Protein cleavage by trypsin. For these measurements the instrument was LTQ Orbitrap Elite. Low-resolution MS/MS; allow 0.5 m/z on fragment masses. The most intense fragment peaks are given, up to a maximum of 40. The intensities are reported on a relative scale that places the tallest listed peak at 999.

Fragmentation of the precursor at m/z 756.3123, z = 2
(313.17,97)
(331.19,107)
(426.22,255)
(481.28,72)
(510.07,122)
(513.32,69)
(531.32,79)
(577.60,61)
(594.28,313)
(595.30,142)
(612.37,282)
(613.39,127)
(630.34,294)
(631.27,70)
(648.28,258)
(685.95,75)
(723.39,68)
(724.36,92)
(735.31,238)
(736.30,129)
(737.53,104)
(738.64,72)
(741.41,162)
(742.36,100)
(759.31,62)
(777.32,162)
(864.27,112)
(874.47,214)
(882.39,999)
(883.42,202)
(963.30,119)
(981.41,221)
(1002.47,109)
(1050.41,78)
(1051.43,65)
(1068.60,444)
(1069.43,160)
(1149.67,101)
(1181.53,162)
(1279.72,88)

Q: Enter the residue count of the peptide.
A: Residue count: 13.

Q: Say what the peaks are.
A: 882.39: y7 | 981.41: y8 | 1068.60: y9 | 1181.53: y10 | 331.19: b3 | 531.32: b5 | 630.34: b6 | 759.31: b7 | 874.47: b8 | 1002.47: b9 | 1149.67: b10 | 735.31: y6-H2O | 864.27: y7-H2O | 1050.41: y9-H2O | 313.17: b3-H2O | 426.22: b4-H2O | 513.32: b5-H2O | 612.37: b6-H2O | 741.41: b7-H2O | 613.39: b6-H2O iso1 | 631.27: b6 iso1 | 883.42: y7 iso1 | 1069.43: y9 iso1

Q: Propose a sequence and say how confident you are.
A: NESLSVEDQM[+15.9949]EQS
ID confidence: 99%

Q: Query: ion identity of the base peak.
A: Peak at m/z 882.39, assigned y7: the last 7 residues (EDQMEQS), charge 1+.

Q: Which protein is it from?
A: Caprin family member 2 (Caprin2, A0ABK0M449), residues 275 to 287.

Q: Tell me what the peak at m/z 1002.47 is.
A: The peak at m/z 1002.47 belongs to b9, i.e. the first 9 residues (NESLSVEDQ), charge 1+.

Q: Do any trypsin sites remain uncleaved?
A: No missed sites.